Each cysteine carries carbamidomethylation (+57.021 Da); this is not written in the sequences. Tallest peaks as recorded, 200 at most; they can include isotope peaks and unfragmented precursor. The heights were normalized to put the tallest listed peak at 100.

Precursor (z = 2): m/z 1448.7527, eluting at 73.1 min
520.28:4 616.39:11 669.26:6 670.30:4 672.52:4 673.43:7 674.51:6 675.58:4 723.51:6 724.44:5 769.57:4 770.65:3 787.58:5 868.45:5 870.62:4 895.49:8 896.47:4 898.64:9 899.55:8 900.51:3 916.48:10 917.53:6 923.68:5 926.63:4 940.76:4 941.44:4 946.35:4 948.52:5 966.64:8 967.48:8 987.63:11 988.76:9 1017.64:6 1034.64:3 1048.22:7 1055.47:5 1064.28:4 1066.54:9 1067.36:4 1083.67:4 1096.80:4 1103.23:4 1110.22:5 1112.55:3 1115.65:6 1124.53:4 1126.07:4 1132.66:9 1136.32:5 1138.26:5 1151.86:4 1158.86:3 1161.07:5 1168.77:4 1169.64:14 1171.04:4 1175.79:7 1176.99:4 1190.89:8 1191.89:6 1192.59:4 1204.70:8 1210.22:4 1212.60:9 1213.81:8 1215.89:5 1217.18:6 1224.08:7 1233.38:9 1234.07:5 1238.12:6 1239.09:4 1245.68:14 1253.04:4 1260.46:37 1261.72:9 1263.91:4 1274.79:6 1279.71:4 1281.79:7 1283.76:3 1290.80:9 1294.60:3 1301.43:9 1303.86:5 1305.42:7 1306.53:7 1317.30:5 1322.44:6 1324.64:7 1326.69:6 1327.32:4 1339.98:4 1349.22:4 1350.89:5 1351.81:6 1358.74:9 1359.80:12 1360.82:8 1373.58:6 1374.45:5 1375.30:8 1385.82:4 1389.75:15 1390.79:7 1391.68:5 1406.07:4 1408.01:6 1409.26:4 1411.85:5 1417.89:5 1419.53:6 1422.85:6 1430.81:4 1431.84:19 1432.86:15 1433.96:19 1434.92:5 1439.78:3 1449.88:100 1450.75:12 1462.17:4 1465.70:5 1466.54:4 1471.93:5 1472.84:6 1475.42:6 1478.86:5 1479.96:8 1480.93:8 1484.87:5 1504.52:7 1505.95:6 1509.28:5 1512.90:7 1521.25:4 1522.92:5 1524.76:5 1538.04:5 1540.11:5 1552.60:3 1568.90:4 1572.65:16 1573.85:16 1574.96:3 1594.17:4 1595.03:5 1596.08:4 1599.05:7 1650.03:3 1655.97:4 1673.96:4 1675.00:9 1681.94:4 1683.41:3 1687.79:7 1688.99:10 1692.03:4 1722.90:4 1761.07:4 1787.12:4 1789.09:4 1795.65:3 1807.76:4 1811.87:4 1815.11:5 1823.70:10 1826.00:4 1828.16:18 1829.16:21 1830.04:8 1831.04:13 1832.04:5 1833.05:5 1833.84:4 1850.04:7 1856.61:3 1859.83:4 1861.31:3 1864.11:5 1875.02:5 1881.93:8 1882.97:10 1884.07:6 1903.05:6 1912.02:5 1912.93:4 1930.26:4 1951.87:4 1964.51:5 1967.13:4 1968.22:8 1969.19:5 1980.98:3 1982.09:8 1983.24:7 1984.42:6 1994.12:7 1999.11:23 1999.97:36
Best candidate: LM(+15.99)IVSPLQPDLTTLNEQAGWSTGVPGR
Match confidence: 90%
PTMs: oxidation on M2
Molecular formula: C127H206N34O41S
Cleavages seen: 9 of 26
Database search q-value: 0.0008
Observed mass: 2895.491 Da
Stretches of unproven order: L1-Q8, P9-L11, N15-E16, G19-W20, S21-R27
Ions assigned:
ion	m/z
y7	673.43
y9	916.48
y10	987.63
y11	1115.65
y13	1358.74
y14	1471.93
y15	1572.65
y16	1673.96
y19	1999.11
b8	898.64
b12	1324.64
a8	870.62
precursor-18(2+)	1439.78
y9 isotope	917.53

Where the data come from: This sample is of Cutibacterium granulosum DSM 20700 origin. The protease here was trypsin. Spectra were recorded on Orbitrap Fusion Lumos using CID fragmentation. Fragments were measured at unit resolution, so match them within 0.5 m/z.